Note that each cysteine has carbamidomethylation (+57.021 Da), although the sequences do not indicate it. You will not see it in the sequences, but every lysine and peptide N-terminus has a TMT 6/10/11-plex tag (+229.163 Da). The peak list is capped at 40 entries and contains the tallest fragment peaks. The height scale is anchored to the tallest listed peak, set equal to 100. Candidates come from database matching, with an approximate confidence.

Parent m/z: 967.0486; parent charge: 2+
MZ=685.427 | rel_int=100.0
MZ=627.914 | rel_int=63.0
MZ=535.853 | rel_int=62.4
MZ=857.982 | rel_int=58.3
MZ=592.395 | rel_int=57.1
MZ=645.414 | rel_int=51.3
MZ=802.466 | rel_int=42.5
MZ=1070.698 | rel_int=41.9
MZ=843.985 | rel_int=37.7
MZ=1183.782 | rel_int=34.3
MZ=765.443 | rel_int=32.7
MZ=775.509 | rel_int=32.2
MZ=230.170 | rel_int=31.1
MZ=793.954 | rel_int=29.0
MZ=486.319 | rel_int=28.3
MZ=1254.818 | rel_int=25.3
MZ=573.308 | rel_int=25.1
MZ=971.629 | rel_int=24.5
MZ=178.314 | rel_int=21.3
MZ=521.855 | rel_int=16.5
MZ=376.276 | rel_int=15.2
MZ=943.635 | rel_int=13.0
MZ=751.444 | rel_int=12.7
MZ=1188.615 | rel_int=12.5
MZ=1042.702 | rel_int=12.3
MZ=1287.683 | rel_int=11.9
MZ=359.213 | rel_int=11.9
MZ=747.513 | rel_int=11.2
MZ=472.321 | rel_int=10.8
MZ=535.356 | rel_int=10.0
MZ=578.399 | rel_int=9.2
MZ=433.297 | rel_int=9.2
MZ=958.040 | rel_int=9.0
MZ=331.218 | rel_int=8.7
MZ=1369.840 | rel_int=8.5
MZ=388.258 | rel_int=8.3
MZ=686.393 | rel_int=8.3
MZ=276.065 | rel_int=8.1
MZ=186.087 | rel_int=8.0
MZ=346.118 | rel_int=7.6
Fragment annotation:
331.218,b1
775.509,b3
971.629,b5
1070.698,b6
1183.782,b7
592.395,b7++
1254.818,b8
627.914,b8++
1369.840,b9
685.427,b9++
765.443,b10++
793.954,b11++
857.982,b12++
747.513,a3
943.635,a5
1042.702,a6
958.040,precursor-H2O++
186.087,internal GQ
276.065,internal DC
346.118,internal CGQ
230.170,whole tag
Match: TSKPVVIADCGQIS (prob. 99%)
PTMs: only the fixed ones | Formula: C78[13C]8H147N19[15N]2O26S | Calculated monoisotopic mass: 1932.0756 Da | Error: +3.6 ppm | Backbone bonds with an ion: 10 of 13 | Protein match: Peptidyl-prolyl cis-trans isomerase CYP19-1 (CYP19-1, Q38900) | Location: 160-173 | Order taken from the database: S2-K3, P4-V5, I13-S14

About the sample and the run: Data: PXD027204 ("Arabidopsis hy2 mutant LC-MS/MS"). Organism(s): Arabidopsis thaliana. Experimental condition: strain: Col-4; material: seedlings; genotype: wild type; medium: half-strength Murashige and Skoog, 1% sucrose, agar; fraction: 5. Digestion protease: trypsin. Acquisition: HCD on Orbitrap Fusion Lumos.